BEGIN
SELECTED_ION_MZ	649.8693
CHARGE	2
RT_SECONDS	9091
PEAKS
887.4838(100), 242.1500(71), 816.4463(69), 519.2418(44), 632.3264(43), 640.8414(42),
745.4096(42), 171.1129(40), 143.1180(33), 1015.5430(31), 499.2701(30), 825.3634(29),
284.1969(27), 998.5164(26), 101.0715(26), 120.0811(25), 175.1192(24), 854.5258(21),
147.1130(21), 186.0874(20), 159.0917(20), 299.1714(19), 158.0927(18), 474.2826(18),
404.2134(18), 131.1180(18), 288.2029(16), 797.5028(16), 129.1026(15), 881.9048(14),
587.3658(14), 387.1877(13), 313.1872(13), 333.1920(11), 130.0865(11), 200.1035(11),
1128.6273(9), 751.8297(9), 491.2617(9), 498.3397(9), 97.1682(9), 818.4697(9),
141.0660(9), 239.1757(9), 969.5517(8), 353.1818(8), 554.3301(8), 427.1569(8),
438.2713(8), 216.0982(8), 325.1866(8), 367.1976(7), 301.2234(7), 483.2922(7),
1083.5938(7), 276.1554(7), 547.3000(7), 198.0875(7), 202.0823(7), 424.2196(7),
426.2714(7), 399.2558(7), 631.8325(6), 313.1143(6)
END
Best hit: GLLQAALLDQEK
Estimated confidence: 99%
Modified residues: none
Formula: C57H99N15O19
Theoretical neutral mass: 1297.7242 Da
Matched intensity: 59%
Bond coverage: 10 of 11
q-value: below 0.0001
Neutral mass: 1297.724 Da
Order not shown by the fragments: G1-L2
Assignments:
101.07  Q immonium
129.10  y1-H2O
130.09  y1-NH3
143.12  a2
147.11  y1
171.11  b2
200.10  internal-QA
242.15  internal-LQ
276.16  y2
284.20  b3
313.19  internal-LQA
387.19  y3-NH3
404.21  y3
426.27  internal-LLQA
483.29  b5
499.27  y9-H2O^2+
519.24  y4
554.33  b6
632.33  y5
745.41  y6
816.45  y7
887.48  y8
998.52  y9-NH3
1015.54  y9
1128.63  y10

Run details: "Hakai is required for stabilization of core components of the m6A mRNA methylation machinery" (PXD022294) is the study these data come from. Species: Drosophila melanogaster. The sample: strain: S2R+; material: cells; genotype: control knockdown (lacZ dsRNA). Enzyme used for proteolysis: trypsin. The instrument in this experiment was Q Exactive Plus; ions were fragmented by HCD.